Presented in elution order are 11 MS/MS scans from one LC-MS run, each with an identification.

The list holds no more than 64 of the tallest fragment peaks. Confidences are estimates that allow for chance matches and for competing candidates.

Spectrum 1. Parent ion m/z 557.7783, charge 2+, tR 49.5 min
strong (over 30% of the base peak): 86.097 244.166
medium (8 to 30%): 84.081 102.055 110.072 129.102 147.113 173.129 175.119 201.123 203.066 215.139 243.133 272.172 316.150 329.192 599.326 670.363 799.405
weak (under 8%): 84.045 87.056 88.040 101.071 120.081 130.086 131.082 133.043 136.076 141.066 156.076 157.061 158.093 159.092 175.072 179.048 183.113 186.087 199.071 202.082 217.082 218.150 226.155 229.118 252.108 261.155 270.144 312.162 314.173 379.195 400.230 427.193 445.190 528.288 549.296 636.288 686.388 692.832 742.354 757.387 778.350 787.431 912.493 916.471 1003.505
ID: SDLEAAQAGPR (almost certain, 99%)
Fragment matches: 175.119 is y(1) +R | 272.172 is y(2) +P | 329.192 is y(3) +G | 400.230 is y(4) +A | 528.288 is y(5) +Q | 599.326 is y(6) +A | 670.363 is y(7) +A | 799.405 is y(8) +E | 912.493 is y(9) +L | 203.066 is b(2) +SD | 316.150 is b(3) +L | 445.190 is b(4) +E | 158.093 is y(1)-NH3 | 175.072 is a(2) | 201.123 is internal DL-CO | 215.139 is internal LE-CO | 229.118 is internal DL | 243.133 is internal LE | 314.173 is internal LEA | 84.045 is imm. E-H2O | 86.097 is imm. L/I | 88.040 is imm. D | 101.071 is imm. Q | 102.055 is imm. E

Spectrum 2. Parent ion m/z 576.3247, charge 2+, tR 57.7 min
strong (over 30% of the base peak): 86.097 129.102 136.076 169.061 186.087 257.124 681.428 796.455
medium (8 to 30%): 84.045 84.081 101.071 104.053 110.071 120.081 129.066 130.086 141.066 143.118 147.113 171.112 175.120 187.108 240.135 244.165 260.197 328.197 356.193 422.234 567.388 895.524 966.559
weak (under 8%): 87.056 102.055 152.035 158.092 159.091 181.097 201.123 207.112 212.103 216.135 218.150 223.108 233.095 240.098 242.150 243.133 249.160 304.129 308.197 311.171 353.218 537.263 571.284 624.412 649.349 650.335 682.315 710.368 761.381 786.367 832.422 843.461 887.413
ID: GQAVDGGPPIIK (almost certain, 99%)
Fragment matches: 147.113 is y(1) +K | 260.197 is y(2) +I | 567.388 is y(5) +PPI | 624.412 is y(6) +G | 681.428 is y(7) +G | 796.455 is y(8) +D | 895.524 is y(9) +V | 966.559 is y(10) +A | 186.087 is b(2) +GQ | 257.124 is b(3) +A | 356.193 is b(4) +V | 682.315 is b(8) | 129.102 is y(1)-H2O | 130.086 is y(1)-NH3 | 169.061 is b(2)-NH3 | 240.098 is b(3)-NH3 | 158.092 is a(2) | 328.197 is a(4) | 143.118 is internal AV-CO | 171.112 is internal AV | 212.103 is internal GGP | 308.197 is internal PPI | 84.045 is imm. Q-NH3 | 84.081 is imm. K-NH3 | 86.097 is imm. L/I | 101.071 is imm. Q

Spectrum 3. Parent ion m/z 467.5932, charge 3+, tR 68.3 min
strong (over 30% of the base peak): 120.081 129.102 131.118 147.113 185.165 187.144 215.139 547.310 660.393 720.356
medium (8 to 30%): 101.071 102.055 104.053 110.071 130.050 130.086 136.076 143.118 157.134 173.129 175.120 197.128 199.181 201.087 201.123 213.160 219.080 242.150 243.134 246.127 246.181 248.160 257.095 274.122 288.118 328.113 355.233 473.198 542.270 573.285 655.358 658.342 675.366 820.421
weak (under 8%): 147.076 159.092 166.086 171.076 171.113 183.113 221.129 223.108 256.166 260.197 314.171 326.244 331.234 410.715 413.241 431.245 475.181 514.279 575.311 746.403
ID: VILEAEAQSEAIK (almost certain, 99%)
Fragment matches: 147.113 is y(1) +K | 260.197 is y(2) +I | 331.234 is y(3) +A | 547.310 is y(5) +SE | 675.366 is y(6) +Q | 746.403 is y(7) +A | 213.160 is b(2) +VI | 326.244 is b(3) +L | 129.102 is y(1)-H2O | 130.086 is y(1)-NH3 | 658.342 is y(6)-NH3 | 185.165 is a(2) | 101.071 is imm. Q | 102.055 is imm. E

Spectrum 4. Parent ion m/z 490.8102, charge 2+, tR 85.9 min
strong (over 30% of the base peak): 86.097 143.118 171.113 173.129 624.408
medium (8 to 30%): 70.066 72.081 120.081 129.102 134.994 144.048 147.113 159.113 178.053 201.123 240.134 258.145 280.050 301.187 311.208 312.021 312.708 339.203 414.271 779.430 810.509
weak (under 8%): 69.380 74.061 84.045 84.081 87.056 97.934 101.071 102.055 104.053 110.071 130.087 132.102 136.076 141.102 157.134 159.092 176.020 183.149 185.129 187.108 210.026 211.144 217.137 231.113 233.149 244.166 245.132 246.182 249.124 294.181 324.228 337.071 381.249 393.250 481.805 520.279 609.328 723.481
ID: GLSVPILGPK (almost certain, 99%)
Fragment matches: 147.113 is y(1) +K | 244.166 is y(2) +P | 301.187 is y(3) +G | 414.271 is y(4) +L | 624.408 is y(6) +PI | 312.708 is y(6)++ | 723.481 is y(7) +V | 810.509 is y(8) +S | 171.113 is b(2) +GL | 258.145 is b(3) +S | 129.102 is y(1)-H2O | 130.087 is y(1)-NH3 | 240.134 is b(3)-H2O | 339.203 is b(4)-H2O | 143.118 is a(2) | 481.805 is parent-H2O++ | 159.113 is internal SV-CO | 173.129 is internal LS-CO | 183.149 is internal PI-CO | 187.108 is internal SV | 201.123 is internal LS | 211.144 is internal PI | 324.228 is internal PIL | 381.249 is internal PILG | 70.066 is imm. P | 72.081 is imm. V | 84.081 is imm. K-NH3 | 86.097 is imm. L/I

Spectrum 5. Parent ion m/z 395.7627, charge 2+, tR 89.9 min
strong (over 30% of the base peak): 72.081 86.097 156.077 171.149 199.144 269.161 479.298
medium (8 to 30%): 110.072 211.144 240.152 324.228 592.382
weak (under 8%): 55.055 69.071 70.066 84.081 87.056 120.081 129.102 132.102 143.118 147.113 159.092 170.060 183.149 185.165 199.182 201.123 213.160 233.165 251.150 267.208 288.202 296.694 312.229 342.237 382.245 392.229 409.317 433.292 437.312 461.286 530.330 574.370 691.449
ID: VVFKGLK (highly likely, 85%); or other (less likely, 15%)
Fragment matches: 147.113 is y(1) +K | 592.382 is y(5) | 296.694 is y(5)++ | 691.449 is y(6) +V | 199.144 is b(2) +VV | 129.102 is y(1)-H2O | 171.149 is a(2) | 72.081 is imm. V | 84.081 is imm. K-NH3 | 86.097 is imm. L/I | 120.081 is imm. F

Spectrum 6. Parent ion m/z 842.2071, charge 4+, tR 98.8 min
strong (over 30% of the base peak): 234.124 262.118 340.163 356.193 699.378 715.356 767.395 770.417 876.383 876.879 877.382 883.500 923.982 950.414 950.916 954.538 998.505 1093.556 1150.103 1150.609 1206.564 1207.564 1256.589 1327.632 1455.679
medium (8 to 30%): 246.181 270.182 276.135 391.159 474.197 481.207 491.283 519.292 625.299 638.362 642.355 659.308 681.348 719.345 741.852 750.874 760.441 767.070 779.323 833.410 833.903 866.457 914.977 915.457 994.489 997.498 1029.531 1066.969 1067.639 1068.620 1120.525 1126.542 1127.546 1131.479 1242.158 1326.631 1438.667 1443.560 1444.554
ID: VVASIDDEGKPIHALDVSPGGQLLALAGTGTHVK (highly likely, 90%)
Fragment matches: 246.181 is y(2) +VK | 642.355 is y(6) | 699.378 is y(7) +G | 770.417 is y(8) +A | 883.500 is y(9) +L | 954.538 is y(10) +A | 760.441 is y(16)++ | 270.182 is b(3) +VVA | 923.982 is b(18)++ | 1029.531 is b(21)++ +PGG | 1093.556 is b(22)++ +Q | 1150.103 is b(23)++ +L | 767.070 is b(23)+++ | 1242.158 is b(25)++ +LA | 914.977 is b(18)-H2O++ | 340.163 is internal PGGQ | 356.193 is internal GGQL | 1150.609 is b(23)++ isotope

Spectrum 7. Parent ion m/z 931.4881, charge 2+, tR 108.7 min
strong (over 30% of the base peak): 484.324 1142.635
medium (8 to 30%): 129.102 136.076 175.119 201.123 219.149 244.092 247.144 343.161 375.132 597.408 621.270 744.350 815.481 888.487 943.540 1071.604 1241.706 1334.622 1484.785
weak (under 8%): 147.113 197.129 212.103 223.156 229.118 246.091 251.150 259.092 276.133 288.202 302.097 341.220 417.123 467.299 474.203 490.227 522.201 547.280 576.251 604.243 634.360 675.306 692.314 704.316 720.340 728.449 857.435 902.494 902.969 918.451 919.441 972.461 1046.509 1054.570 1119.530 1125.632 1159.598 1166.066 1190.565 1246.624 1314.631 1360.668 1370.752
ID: VFMNEVAQQSMIPVIR (almost certain, 99%)
Fragment matches: 175.119 is y(1) +R | 288.202 is y(2) +I | 484.324 is y(4) +PV | 597.408 is y(5) +I | 728.449 is y(6) +M | 815.481 is y(7) +S | 943.540 is y(8) +Q | 1071.604 is y(9) +Q | 1142.635 is y(10) +A | 1241.706 is y(11) +V | 1370.752 is y(12) +E | 1484.785 is y(13) +N | 247.144 is b(2) +VF | 621.270 is b(5) +MNE | 720.340 is b(6) +V | 919.441 is b(8) +AQ | 467.299 is y(4)-NH3 | 1054.570 is y(9)-NH3 | 604.243 is b(5)-NH3 | 219.149 is a(2) | 197.129 is internal PV | 201.123 is internal EV-CO | 229.118 is internal EV | 244.092 is internal NE | 246.091 is internal MN | 343.161 is internal NEV | 375.132 is internal MNE | 474.203 is internal MNEV | 522.201 is internal FMNE

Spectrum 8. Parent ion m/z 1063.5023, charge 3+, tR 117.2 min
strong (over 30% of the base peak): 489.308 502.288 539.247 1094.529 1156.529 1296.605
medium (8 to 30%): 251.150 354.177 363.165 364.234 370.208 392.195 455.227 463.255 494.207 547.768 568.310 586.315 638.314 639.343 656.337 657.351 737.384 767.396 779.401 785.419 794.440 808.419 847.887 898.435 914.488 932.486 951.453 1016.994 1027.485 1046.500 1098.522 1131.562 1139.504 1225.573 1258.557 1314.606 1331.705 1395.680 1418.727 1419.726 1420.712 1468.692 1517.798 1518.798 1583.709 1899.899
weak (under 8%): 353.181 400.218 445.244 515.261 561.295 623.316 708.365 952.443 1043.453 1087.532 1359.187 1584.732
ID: IPSNMINQEEPPSQEVVAMPC[+57.0215]TLTAFER (highly likely, 90%)
Fragment matches: 623.316 is y(5) | 1094.529 is y(9) | 547.768 is y(9)++ | 1225.573 is y(10) +M | 1296.605 is y(11) +A | 1395.680 is y(12) +V | 1016.994 is y(18)++ | 656.337 is b(6) | 1027.485 is b(9) +NQE | 1156.529 is b(10) +E | 1139.504 is b(10)-NH3 | 539.247 is internal PPSQE | 638.314 is internal PPSQEV

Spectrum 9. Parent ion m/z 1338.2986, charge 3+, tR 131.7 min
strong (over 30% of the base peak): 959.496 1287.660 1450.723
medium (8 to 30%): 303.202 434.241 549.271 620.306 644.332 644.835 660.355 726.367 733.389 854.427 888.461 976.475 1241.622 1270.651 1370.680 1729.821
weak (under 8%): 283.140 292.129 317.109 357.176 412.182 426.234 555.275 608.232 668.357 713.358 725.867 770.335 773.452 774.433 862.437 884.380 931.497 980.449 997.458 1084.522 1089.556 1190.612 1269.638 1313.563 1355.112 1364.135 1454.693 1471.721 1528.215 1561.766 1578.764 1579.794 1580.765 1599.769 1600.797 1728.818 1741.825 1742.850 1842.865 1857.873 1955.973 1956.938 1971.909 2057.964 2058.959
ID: FVIYHLDAPGQETGAENLSNDYQYPTINELADMVGK (almost certain, 99%)
Fragment matches: 303.202 is y(3) +VGK | 434.241 is y(4) +M | 549.271 is y(5) +D | 620.306 is y(6) +A | 733.389 is y(7) +L | 862.437 is y(8) +E | 976.475 is y(9) +N | 1089.556 is y(10) +I | 1190.612 is y(11) +T | 1287.660 is y(12) +P | 644.332 is y(12)++ | 1450.723 is y(13) +Y | 725.867 is y(13)++ | 1578.764 is y(14) +Q | 1741.825 is y(15) +Y | 2057.964 is y(18) +SND | 660.355 is b(5) | 888.461 is b(7) +LD | 959.496 is b(8) +A | 1241.622 is b(11) +PGQ | 1370.680 is b(12) +E | 1471.721 is b(13) +T | 1599.769 is b(15) +GA | 1728.818 is b(16) +E | 1842.865 is b(17) +N | 1955.973 is b(18) +L | 1269.638 is y(12)-H2O | 1270.651 is y(12)-NH3 | 1561.766 is y(14)-NH3 | 1454.693 is b(13)-NH3 | 1355.112 is b(24)-NH3++ | 931.497 is a(8) | 283.140 is internal PGQ | 292.129 is internal YQ | 317.109 is internal SND | 357.176 is internal ENL | 412.182 is internal PGQE | 426.234 is internal PTIN | 555.275 is internal PTINE | 668.357 is internal PTINEL | 644.835 is y(12)++ isotope | 726.367 is y(13)++ isotope | 1729.821 is b(16) isotope | 2058.959 is y(18) isotope

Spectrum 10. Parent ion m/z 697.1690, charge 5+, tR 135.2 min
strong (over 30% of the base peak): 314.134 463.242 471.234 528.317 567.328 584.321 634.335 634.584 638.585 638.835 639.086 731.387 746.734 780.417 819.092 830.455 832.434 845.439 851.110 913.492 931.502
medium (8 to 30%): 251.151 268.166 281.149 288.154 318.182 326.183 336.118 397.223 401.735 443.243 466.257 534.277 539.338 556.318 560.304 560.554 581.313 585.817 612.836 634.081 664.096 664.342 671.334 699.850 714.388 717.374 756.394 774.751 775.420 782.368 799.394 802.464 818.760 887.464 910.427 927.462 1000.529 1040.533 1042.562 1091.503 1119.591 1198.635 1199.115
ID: GYLHIFVTPDTPNSVVRDFVALLQQHAHGLH (almost certain, 99%)
Fragment matches: 326.183 is y(3) +GLH | 463.242 is y(4) +H | 534.277 is y(5) +A | 671.334 is y(6) +H | 799.394 is y(7) +Q | 927.462 is y(8) +Q | 1040.533 is y(9) +L | 612.836 is y(11)++ +AL | 581.313 is y(15)+++ | 714.388 is y(19)+++ | 1119.591 is y(20)++ +P | 746.734 is y(20)+++ | 780.417 is y(21)+++ +T | 818.760 is y(22)+++ +D | 851.110 is y(23)+++ +P | 471.234 is b(4) | 584.321 is b(5) +I | 731.387 is b(6) +F | 830.455 is b(7) +V | 931.502 is b(8) +T | 466.257 is b(8)++ | 251.151 is y(2)-H2O | 782.368 is y(7)-NH3 | 910.427 is y(8)-NH3 | 913.492 is b(8)-H2O | 443.243 is a(4) | 802.464 is a(7) | 314.134 is internal TPD | 318.182 is internal FVA | 819.092 is y(22)+++ isotope

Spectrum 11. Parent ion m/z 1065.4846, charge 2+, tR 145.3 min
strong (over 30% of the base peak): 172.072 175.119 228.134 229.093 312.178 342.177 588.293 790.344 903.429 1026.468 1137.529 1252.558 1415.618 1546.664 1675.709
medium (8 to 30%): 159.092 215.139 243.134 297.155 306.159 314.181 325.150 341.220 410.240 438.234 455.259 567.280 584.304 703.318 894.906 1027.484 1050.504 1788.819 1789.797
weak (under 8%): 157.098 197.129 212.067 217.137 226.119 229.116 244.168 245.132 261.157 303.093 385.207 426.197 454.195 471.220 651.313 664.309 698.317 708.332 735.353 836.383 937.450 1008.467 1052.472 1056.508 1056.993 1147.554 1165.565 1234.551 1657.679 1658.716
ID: NGGLLEMYDSFLSDFEHR (almost certain, 99%)
Fragment matches: 175.119 is y(1) +R | 312.178 is y(2) +H | 588.293 is y(4) +FE | 703.318 is y(5) +D | 790.344 is y(6) +S | 903.429 is y(7) +L | 1050.504 is y(8) +F | 1137.529 is y(9) +S | 1252.558 is y(10) +D | 1415.618 is y(11) +Y | 1546.664 is y(12) +M | 1675.709 is y(13) +E | 1788.819 is y(14) +L | 894.906 is y(14)++ | 1008.467 is y(17)++ +GGL | 172.072 is b(2) +NG | 229.093 is b(3) +G | 342.177 is b(4) +L | 455.259 is b(5) +L | 584.304 is b(6) +E | 1234.551 is y(10)-H2O | 1657.679 is y(13)-H2O | 212.067 is b(3)-NH3 | 325.150 is b(4)-NH3 | 438.234 is b(5)-NH3 | 567.280 is b(6)-NH3 | 698.317 is b(7)-NH3 | 314.181 is a(4) | 215.139 is internal LE-CO | 228.134 is internal GGL | 243.134 is internal LE | 341.220 is internal GGLL

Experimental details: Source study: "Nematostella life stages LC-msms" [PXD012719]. The sample was prepared from Nematostella vectensis. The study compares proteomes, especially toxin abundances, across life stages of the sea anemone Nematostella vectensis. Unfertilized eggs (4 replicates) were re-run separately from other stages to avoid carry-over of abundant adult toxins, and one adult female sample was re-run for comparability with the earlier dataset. Cleaved with trypsin. Acquisition details: instrument Q Exactive, fragmentation HCD.